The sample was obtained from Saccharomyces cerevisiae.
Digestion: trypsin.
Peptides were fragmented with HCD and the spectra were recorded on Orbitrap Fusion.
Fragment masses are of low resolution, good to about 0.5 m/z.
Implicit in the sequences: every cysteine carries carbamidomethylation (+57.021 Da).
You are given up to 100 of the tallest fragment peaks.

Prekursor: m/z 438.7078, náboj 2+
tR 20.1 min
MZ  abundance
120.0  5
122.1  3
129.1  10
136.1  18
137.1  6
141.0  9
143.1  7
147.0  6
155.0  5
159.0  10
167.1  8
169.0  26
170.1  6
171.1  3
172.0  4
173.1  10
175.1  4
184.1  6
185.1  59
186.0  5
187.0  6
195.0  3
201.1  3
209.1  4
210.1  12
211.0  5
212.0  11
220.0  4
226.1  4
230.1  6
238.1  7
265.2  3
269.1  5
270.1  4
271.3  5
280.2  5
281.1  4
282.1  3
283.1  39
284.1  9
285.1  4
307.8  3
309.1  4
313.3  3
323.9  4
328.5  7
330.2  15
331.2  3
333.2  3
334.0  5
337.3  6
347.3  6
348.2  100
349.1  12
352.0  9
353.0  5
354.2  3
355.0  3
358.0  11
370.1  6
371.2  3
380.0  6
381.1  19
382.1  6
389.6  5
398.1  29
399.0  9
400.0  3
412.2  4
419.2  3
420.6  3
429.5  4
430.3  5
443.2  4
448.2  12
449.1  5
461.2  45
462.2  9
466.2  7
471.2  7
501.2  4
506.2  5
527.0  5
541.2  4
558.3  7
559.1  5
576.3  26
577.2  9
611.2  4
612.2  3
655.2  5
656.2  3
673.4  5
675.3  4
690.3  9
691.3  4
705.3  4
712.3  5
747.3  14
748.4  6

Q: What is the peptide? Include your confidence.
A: EGNDLYR(+10)
Chance of being right: 0.99

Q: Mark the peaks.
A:
ion	m/z
imm. Y	136.1
a2	159.0
y1-18	167.1
b2-18	169.0
y1	185.1
b2	187.0
b3-18	283.1
y2-18	330.2
y2	348.2
b4-18	398.1
y3-18	443.2
y3	461.2
y3 13C	462.2
y4-18	558.3
y4	576.3
y4 13C	577.2
b6-17	675.3
y5	690.3
y5 13C	691.3
y6	747.3
y6 13C	748.4

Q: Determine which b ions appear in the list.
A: b2.

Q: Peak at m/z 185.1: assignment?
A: The peak at m/z 185.1 comes from y1, that is, the last residue (R), charge 1+.